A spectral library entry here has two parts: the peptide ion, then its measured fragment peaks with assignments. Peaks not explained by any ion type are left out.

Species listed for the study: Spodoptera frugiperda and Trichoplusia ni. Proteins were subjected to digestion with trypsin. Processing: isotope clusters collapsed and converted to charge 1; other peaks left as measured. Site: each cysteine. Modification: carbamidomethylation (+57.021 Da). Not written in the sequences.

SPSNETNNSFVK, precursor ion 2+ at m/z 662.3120
mz:120.081 int:30 [imm. F]
mz:129.102 int:30 [y1-H2O]
mz:130.086 int:27 [y1-NH3]
mz:147.113 int:46 [y1]
mz:157.097 int:100 [a2]
mz:167.082 int:5 [b2-H2O]
mz:174.087 int:3 [internal-SN-CO]
mz:184.072 int:3 [internal-SN-H2O]
mz:185.092 int:64 [b2]
mz:202.082 int:15 [internal-SN]
mz:216.098 int:5 [internal-TN]
mz:226.083 int:3 [internal-NE-H2O]
mz:228.171 int:4 [y2-H2O]
mz:229.093 int:3 [internal-NN]
mz:235.107 int:3 [internal-SF]
mz:244.093 int:5 [internal-NE]
mz:246.181 int:23 [y2]
mz:254.111 int:27 [b3-H2O]
mz:272.120 int:25 [b3]
mz:281.124 int:4 [internal-PSN-H2O]
mz:299.135 int:6 [internal-PSN]
mz:313.114 int:3 [internal-SNE-H2O]
mz:331.122 int:5 [internal-SNE]
mz:349.148 int:4 [internal-NSF]
mz:368.156 int:5 [b4-H2O]
mz:369.138 int:6 [b4-NH3]
mz:386.165 int:6 [b4]
mz:393.249 int:13 [y3]
mz:417.172 int:3 [internal-TNNS]
mz:428.179 int:6 [internal-PSNE]
mz:480.282 int:14 [y4]
mz:487.212 int:3 [a5]
mz:515.207 int:6 [b5]
mz:577.299 int:3 [y5-NH3]
mz:594.324 int:10 [y5]
mz:691.340 int:4 [y6-NH3]
mz:708.366 int:18 [y6]
mz:809.417 int:38 [y7]
mz:827.319 int:4 [b8-NH3]
mz:844.346 int:3 [b8]
mz:913.362 int:7 [b9-H2O]
mz:914.352 int:2 [b9-NH3]
mz:920.444 int:9 [y8-H2O]
mz:938.459 int:17 [y8]
mz:1035.473 int:6 [y9-NH3]
mz:1052.499 int:23 [y9]
mz:1121.521 int:4 [y10-H2O]
mz:1122.510 int:11 [y10-NH3]
mz:1139.532 int:39 [y10]
mz:1219.561 int:6 [y11-NH3]
mz:1236.585 int:13 [y11]
Confidence: confident

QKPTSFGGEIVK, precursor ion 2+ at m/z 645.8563
mz:120.081 int:3 [imm. F]
mz:129.102 int:100 [y1-H2O]
mz:130.086 int:12 [y1-NH3]
mz:147.113 int:20 [y1]
mz:239.150 int:74 [b2-H2O]
mz:240.134 int:36 [b2-NH3]
mz:244.094 int:2 [internal-GGE]
mz:246.182 int:8 [y2]
mz:262.118 int:5 [internal-FGG]
mz:357.178 int:3 [internal-GGEI]
mz:359.268 int:3 [y3]
mz:391.161 int:3 [internal-FGGE]
mz:514.262 int:3 [b10-H2O 2+]
mz:545.331 int:3 [y5]
mz:602.353 int:10 [y6]
mz:636.848 int:2 [prec-H2O 2+]
mz:749.421 int:7 [y7]
mz:836.452 int:14 [y8]
mz:915.425 int:3 [b9-NH3]
mz:937.500 int:10 [y9]
mz:1016.541 int:5 [y10-H2O]
mz:1027.520 int:4 [b10-H2O]
mz:1034.552 int:62 [y10]
Confidence: confident

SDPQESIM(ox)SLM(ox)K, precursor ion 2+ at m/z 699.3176
mz:129.102 int:36 [y1-H2O]
mz:130.086 int:23 [y1-NH3]
mz:147.113 int:42 [y1]
mz:175.071 int:16 [a2]
mz:203.066 int:17 [b2]
mz:230.150 int:16 [y2-CH4SO]
mz:276.138 int:7 [y2-H2O]
mz:282.108 int:5 [b3-H2O]
mz:294.148 int:54 [y2]
mz:343.234 int:5 [y3-CH4SO]
mz:407.232 int:12 [y3]
mz:428.176 int:6 [b4]
mz:430.267 int:16 [y4-CH4SO]
mz:494.265 int:32 [y4]
mz:557.218 int:5 [b5]
mz:577.301 int:33 [y5-CH4SO]
mz:641.298 int:31 [y5]
mz:690.387 int:15 [y6-CH4SO]
mz:754.387 int:13 [y6]
mz:777.417 int:52 [y7-CH4SO]
mz:841.415 int:31 [y7]
mz:906.459 int:81 [y8-CH4SO]
mz:952.445 int:7 [y8-H2O]
mz:970.457 int:52 [y8]
mz:1034.518 int:20 [y9-CH4SO]
mz:1080.506 int:24 [y9-H2O]
mz:1081.490 int:14 [y9-NH3]
mz:1098.515 int:14 [y9]
mz:1131.571 int:100 [y10-CH4SO]
mz:1178.547 int:18 [y10-NH3]
mz:1195.569 int:67 [y10]
Confidence: confident

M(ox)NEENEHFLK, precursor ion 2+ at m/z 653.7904
mz:110.072 int:100 [imm. H]
mz:120.081 int:48 [imm. F]
mz:129.102 int:89 [y1-H2O]
mz:130.086 int:61 [y1-NH3]
mz:147.113 int:91 [y1]
mz:198.087 int:36 [b2-CH4SO]
mz:242.186 int:7 [y2-H2O]
mz:245.057 int:22 [b2-NH3]
mz:260.197 int:43 [y2]
mz:262.085 int:50 [b2]
mz:327.130 int:18 [b3-CH4SO]
mz:374.100 int:9 [b3-NH3]
mz:381.151 int:13 [internal-NEH]
mz:391.126 int:20 [b3]
mz:398.217 int:7 [internal-HFL]
mz:407.266 int:39 [y3]
mz:414.176 int:11 [internal-EHF]
mz:510.195 int:17 [internal-ENEH]
mz:528.220 int:15 [internal-NEHF]
mz:544.326 int:34 [y4]
mz:673.366 int:9 [y5]
mz:763.251 int:17 [b6]
mz:787.416 int:30 [y6]
mz:836.318 int:21 [b7-CH4SO]
mz:883.288 int:9 [b7-NH3]
mz:898.441 int:9 [y7-H2O]
mz:899.422 int:8 [y7-NH3]
mz:900.318 int:17 [b7]
mz:916.451 int:38 [y7]
mz:983.390 int:6 [b8-CH4SO]
mz:1027.484 int:20 [y8-H2O]
mz:1045.495 int:32 [y8]
mz:1159.536 int:18 [y9]
Confidence: confident

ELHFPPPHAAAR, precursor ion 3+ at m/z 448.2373
mz:110.072 int:100 [imm. H]
mz:112.087 int:5 [imm. R-NH3]
mz:120.081 int:43 [imm. F]
mz:158.092 int:12 [y1-NH3]
mz:175.119 int:44 [y1]
mz:215.139 int:15 [a2]
mz:229.131 int:4 [y2-NH3]
mz:246.157 int:5 [y2]
mz:311.675 int:11 [y6 2+]
mz:317.193 int:7 [y3]
mz:362.182 int:22 [b3-H2O]
mz:380.192 int:15 [b3]
mz:388.231 int:27 [y4]
mz:509.253 int:10 [b4-H2O]
mz:525.290 int:29 [y5]
mz:527.266 int:6 [b4]
mz:622.343 int:22 [y6]
mz:624.315 int:6 [b5]
mz:719.395 int:23 [y7]
mz:816.450 int:15 [y8]
Confidence: confident

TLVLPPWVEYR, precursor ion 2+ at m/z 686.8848
mz:136.076 int:3 [imm. Y]
mz:158.092 int:1 [y1-NH3]
mz:159.092 int:2 [imm. W]
mz:175.119 int:7 [y1]
mz:183.149 int:2 [internal-LP-CO]
mz:185.165 int:4 [internal-LV-CO]
mz:187.144 int:38 [a2]
mz:197.129 int:1 [b2-H2O]
mz:201.123 int:3 [internal-VE-CO]
mz:211.144 int:1 [internal-LP]
mz:213.160 int:3 [internal-LV]
mz:215.139 int:68 [b2]
mz:229.117 int:2 [internal-VE]
mz:256.145 int:2 [internal-PW-CO]
mz:284.140 int:3 [internal-PW]
mz:296.197 int:2 [b3-H2O]
mz:310.212 int:1 [internal-VLP]
mz:314.207 int:30 [b3]
mz:338.182 int:11 [y2]
mz:381.192 int:2 [internal-PPW]
mz:383.207 int:1 [internal-PWV]
mz:467.224 int:2 [y3]
mz:480.261 int:3 [internal-PPWV]
mz:566.293 int:3 [y4]
mz:609.303 int:4 [internal-PPWVE]
mz:752.373 int:6 [y5]
mz:772.367 int:2 [internal-PPWVEY]
mz:832.402 int:1 [y6-NH3]
mz:849.426 int:28 [y6]
mz:928.470 int:2 [y7-H2O]
mz:929.453 int:8 [y7-NH3]
mz:946.478 int:100 [y7]
mz:1059.563 int:14 [y8]
mz:1158.632 int:12 [y9]
Confidence: confident